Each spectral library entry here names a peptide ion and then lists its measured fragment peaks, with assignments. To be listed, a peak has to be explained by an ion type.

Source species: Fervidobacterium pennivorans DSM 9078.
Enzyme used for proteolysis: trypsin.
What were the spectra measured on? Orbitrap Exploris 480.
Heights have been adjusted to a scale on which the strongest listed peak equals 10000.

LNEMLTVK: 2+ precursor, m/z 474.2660
BEGIN PEAKS
129.102/10000 [y1-H2O]
130.086/1349 [y1-NH3]
147.113/2186 [y1]
200.139/554 [a2]
211.108/584 [b2-NH3]
228.135/1456 [b2]
246.182/994 [y2]
347.229/482 [y3]
720.399/648 [y6]
834.439/978 [y7]
END PEAKS
Confidence: very strong